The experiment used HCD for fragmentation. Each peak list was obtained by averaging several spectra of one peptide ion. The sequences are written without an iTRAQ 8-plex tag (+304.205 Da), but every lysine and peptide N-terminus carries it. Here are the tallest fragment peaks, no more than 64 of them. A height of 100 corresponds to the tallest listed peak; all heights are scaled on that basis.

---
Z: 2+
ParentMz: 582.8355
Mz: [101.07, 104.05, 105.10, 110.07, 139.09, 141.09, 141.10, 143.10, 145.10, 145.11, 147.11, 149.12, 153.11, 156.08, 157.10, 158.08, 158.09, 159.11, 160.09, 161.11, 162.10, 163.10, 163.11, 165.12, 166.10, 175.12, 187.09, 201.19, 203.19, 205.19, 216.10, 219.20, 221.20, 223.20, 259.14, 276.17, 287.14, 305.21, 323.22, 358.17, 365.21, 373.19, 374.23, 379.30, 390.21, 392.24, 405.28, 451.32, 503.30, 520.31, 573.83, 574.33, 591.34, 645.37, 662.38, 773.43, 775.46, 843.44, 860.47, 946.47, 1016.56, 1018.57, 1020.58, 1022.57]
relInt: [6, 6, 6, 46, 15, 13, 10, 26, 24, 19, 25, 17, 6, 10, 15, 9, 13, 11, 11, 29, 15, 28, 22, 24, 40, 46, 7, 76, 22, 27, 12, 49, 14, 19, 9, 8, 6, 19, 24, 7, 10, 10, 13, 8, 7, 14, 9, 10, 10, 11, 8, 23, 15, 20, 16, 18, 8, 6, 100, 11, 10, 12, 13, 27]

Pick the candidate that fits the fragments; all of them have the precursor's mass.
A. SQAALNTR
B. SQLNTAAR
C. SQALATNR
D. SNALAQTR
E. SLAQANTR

Answer: A, SQAALNTR.

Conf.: confident, 99%
Fragment matches: 101.07 (imm(Q)) | 158.09 (y(1)-NH3) | 175.12 (y(1)) | 259.14 (y(2)-NH3) | 276.17 (y(2)) | 305.21 (tag ion) | 373.19 (y(3)-NH3) | 390.21 (y(3)) | 392.24 (b(1)) | 503.30 (y(4)) | 520.31 (b(2)) | 573.83 (p-H2O^2+) | 574.33 (y(5)) | 591.34 (b(3)) | 645.37 (y(6)) | 662.38 (b(4)) | 773.43 (y(7)) | 775.46 (b(5))